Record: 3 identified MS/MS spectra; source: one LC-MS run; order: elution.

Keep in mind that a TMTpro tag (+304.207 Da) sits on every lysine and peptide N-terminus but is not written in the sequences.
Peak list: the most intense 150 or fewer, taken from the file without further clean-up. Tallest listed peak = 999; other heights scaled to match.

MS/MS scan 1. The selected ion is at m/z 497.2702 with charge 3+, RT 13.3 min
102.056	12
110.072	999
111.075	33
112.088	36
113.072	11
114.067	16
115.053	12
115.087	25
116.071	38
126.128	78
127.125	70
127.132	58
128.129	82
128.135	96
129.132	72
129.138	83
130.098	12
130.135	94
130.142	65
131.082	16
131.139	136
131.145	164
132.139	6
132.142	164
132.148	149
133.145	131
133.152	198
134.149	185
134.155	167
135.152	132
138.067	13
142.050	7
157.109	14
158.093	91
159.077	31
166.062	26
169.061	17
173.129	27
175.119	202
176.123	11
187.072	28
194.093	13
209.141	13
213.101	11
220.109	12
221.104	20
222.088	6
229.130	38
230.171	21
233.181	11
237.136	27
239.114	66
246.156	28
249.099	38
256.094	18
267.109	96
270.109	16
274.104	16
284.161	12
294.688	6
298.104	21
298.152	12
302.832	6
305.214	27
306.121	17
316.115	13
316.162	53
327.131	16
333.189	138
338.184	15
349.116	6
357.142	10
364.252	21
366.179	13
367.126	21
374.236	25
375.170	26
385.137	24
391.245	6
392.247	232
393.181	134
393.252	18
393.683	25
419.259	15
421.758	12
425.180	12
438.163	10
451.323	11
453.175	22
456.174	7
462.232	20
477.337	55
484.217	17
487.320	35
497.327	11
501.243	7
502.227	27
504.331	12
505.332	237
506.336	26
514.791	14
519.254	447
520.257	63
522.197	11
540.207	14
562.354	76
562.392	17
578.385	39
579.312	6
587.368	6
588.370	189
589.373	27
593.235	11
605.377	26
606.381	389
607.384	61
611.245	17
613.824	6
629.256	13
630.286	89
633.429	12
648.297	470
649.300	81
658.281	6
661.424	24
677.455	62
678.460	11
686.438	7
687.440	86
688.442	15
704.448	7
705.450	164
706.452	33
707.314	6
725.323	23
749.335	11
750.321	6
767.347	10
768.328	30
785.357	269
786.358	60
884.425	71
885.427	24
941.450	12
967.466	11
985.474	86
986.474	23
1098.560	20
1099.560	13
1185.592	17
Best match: SITVHEGESAR
How sure: confident
Chemical formula: C56[13C]7H105N17[15N]2O22; Monoisotopic mass: 1488.7857 Da; Bonds covered: 10 of 10; Neutral mass: 1488.789 Da
Interpreted peaks:
* 175.119 = y1
* 246.156 = y2
* 333.189 = y3
* 462.232 = y4
* 519.254 = y5
* 648.297 = y6
* 785.357 = y7
* 393.181 = y7++
* 884.425 = y8
* 985.474 = y9
* 1098.560 = y10
* 392.247 = b1
* 505.332 = b2
* 606.381 = b3
* 705.450 = b4
* 421.758 = b5++
* 514.791 = b7++
* 579.312 = b8++
* 157.109 = y1-H2O
* 158.093 = y1-NH3
* 229.130 = y2-NH3
* 316.162 = y3-NH3
* 501.243 = y5-H2O
* 502.227 = y5-NH3
* 630.286 = y6-H2O
* 767.347 = y7-H2O
* 768.328 = y7-NH3
* 967.466 = y9-H2O
* 487.320 = b2-H2O
* 588.370 = b3-H2O
* 687.440 = b4-H2O
* 613.824 = b9-H2O++
* 364.252 = a1
* 477.337 = a2
* 578.385 = a3
* 677.455 = a4
* 131.082 = int. SA-CO
* 159.077 = int. SA
* 169.061 = int. EG-H2O
* 187.072 = int. EG
* 209.141 = int. VH-CO
* 237.136 = int. VH
* 239.114 = int. HE-CO
* 249.099 = int. HE-H2O
* 256.094 = int. GES-H2O
* 267.109 = int. HE
* 274.104 = int. GES
* 298.104 = int. EGE-H2O
* 316.115 = int. EGE
* 338.184 = int. TVH
* 366.179 = int. VHE
* 453.175 = int. HEGE
* 102.056 = E immonium
* 110.072 = H immonium
* 112.088 = R-NH3 immonium
* 305.214 = whole tag
* 126.128 = reporter
* 127.125 = reporter
* 127.132 = reporter
* 128.129 = reporter
* 128.135 = reporter
* 129.132 = reporter
* 129.138 = reporter
* 130.135 = reporter
* 130.142 = reporter
* 131.139 = reporter
* 131.145 = reporter
* 132.139 = reporter
* 132.142 = reporter
* 132.148 = reporter
* 133.145 = reporter
* 133.152 = reporter
* 134.149 = reporter
* 134.155 = reporter
* 135.152 = reporter
* 111.075 = H immonium isotope
* 176.123 = y1 isotope
* 393.252 = b1 isotope
* 393.683 = y7++ isotope
* 506.336 = b2 isotope
* 520.257 = y5 isotope
* 589.373 = b3-H2O isotope
* 607.384 = b3 isotope
* 649.300 = y6 isotope
* 678.460 = a4 isotope
* 688.442 = b4-H2O isotope
* 706.452 = b4 isotope
* 786.358 = y7 isotope
* 885.427 = y8 isotope
* 986.474 = y9 isotope
* 1099.560 = y10 isotope

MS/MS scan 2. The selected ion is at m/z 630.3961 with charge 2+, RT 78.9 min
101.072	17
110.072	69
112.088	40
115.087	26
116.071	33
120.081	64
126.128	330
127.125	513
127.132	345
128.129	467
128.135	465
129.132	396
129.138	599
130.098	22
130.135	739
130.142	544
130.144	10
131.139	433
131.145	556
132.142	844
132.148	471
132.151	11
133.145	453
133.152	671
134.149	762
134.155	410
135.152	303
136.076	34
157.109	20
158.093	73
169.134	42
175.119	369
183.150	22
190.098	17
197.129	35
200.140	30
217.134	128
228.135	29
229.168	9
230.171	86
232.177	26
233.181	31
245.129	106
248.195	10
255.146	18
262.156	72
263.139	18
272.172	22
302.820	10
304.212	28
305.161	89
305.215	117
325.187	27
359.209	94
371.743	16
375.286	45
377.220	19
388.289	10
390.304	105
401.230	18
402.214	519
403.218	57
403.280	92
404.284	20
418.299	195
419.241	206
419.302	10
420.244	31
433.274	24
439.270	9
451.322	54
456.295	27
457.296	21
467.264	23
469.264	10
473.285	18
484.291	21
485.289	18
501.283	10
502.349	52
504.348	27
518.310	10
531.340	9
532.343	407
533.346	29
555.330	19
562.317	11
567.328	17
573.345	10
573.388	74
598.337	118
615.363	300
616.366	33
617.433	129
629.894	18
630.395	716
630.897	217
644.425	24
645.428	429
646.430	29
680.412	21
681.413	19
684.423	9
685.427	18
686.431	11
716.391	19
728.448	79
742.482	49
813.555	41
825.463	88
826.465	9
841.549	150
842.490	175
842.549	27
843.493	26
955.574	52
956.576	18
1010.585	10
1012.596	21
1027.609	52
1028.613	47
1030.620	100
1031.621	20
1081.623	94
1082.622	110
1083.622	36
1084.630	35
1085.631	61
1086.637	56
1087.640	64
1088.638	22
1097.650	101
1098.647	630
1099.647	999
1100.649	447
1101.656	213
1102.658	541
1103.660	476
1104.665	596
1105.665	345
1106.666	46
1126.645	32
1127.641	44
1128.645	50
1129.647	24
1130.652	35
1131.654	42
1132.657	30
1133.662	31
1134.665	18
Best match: LNIPVPFR
How sure: confident
Chemical formula: C54[13C]7H99N13[15N]2O13; Monoisotopic mass: 1258.7722 Da; Bonds covered: 6 of 7; Neutral mass: 1258.778 Da
Interpreted peaks:
* 175.119 = y1
* 419.241 = y3
* 518.310 = y4
* 615.363 = y5
* 728.448 = y6
* 842.490 = y7
* 418.299 = b1
* 532.343 = b2
* 645.428 = b3
* 742.482 = b4
* 841.549 = b5
* 157.109 = y1-H2O
* 158.093 = y1-NH3
* 305.161 = y2-NH3
* 401.230 = y3-H2O
* 402.214 = y3-NH3
* 501.283 = y4-NH3
* 598.337 = y5-NH3
* 825.463 = y7-NH3
* 390.304 = a1
* 504.348 = a2
* 617.433 = a3
* 813.555 = a5
* 630.395 = prec++
* 325.187 = int. NIP
* 112.088 = R-NH3 immonium
* 120.081 = F immonium
* 305.215 = whole tag
* 126.128 = reporter
* 127.125 = reporter
* 127.132 = reporter
* 128.129 = reporter
* 128.135 = reporter
* 129.132 = reporter
* 129.138 = reporter
* 130.135 = reporter
* 130.142 = reporter
* 130.144 = reporter
* 131.139 = reporter
* 131.145 = reporter
* 132.142 = reporter
* 132.148 = reporter
* 132.151 = reporter
* 133.145 = reporter
* 133.152 = reporter
* 134.149 = reporter
* 134.155 = reporter
* 135.152 = reporter
* 403.218 = y3-NH3 isotope
* 419.302 = b1 isotope
* 420.244 = y3 isotope
* 533.346 = b2 isotope
* 616.366 = y5 isotope
* 630.897 = prec++ isotope
* 646.430 = b3 isotope
* 826.465 = y7-NH3 isotope
* 842.549 = b5 isotope
* 843.493 = y7 isotope

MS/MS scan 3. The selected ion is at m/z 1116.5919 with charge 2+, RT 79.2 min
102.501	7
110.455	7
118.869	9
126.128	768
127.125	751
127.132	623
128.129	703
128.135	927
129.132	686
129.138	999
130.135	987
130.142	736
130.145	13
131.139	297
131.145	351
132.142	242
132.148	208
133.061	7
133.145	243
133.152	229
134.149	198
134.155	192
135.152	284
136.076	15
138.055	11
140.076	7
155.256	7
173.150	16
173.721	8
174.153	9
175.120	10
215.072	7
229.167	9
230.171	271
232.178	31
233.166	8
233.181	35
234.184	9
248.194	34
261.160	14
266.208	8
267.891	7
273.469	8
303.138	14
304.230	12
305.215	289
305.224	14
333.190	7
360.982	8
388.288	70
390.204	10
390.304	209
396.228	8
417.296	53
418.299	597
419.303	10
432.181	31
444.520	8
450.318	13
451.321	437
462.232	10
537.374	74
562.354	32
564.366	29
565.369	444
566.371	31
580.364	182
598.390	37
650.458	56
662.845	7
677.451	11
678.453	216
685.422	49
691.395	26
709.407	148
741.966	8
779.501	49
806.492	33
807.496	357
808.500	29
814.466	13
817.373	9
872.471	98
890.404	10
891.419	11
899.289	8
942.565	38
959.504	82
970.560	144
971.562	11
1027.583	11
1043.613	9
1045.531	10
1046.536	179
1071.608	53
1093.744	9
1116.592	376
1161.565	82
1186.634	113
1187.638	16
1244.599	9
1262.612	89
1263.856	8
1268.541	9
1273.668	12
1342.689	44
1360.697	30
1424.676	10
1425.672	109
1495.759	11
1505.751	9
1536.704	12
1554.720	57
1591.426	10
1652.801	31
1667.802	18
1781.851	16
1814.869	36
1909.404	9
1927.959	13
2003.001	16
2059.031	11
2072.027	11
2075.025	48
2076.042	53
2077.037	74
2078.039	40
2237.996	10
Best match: LFLEYTDSSYEEK
How sure: confident
Chemical formula: C90[13C]14H156N16[15N]4O33; Monoisotopic mass: 2231.1495 Da; Bonds covered: 12 of 12; Neutral mass: 2231.169 Da
Interpreted peaks:
* 451.321 = y1
* 580.364 = y2
* 709.407 = y3
* 872.471 = y4
* 959.504 = y5
* 1046.536 = y6
* 1161.565 = y7
* 1262.612 = y8
* 1425.672 = y9
* 1554.720 = y10
* 1667.802 = y11
* 1814.869 = y12
* 418.299 = b1
* 565.369 = b2
* 678.453 = b3
* 807.496 = b4
* 970.560 = b5
* 1071.608 = b6
* 1186.634 = b7
* 1273.668 = b8
* 1360.697 = b9
* 1652.801 = b11
* 1781.851 = b12
* 562.354 = y2-H2O
* 691.395 = y3-H2O
* 1244.599 = y8-H2O
* 1536.704 = y10-H2O
* 1342.689 = b9-H2O
* 1505.751 = b10-H2O
* 390.304 = a1
* 537.374 = a2
* 650.458 = a3
* 779.501 = a4
* 942.565 = a5
* 1043.613 = a6
* 1116.592 = prec++
* 233.166 = int. FL-CO
* 261.160 = int. FL
* 390.204 = int. FLE
* 136.076 = Y immonium
* 305.215 = whole tag
* 126.128 = reporter
* 127.125 = reporter
* 127.132 = reporter
* 128.129 = reporter
* 128.135 = reporter
* 129.132 = reporter
* 129.138 = reporter
* 130.135 = reporter
* 130.142 = reporter
* 130.145 = reporter
* 131.139 = reporter
* 131.145 = reporter
* 132.142 = reporter
* 132.148 = reporter
* 133.145 = reporter
* 133.152 = reporter
* 134.149 = reporter
* 134.155 = reporter
* 135.152 = reporter
* 419.303 = b1 isotope
* 566.371 = b2 isotope
* 808.500 = b4 isotope
* 971.562 = b5 isotope
* 1187.638 = b7 isotope

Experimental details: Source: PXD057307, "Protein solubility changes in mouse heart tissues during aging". The analysed material came from Mus musculus. Protease: trypsin. Fragmentation by HCD; spectra measured on Q Exactive HF.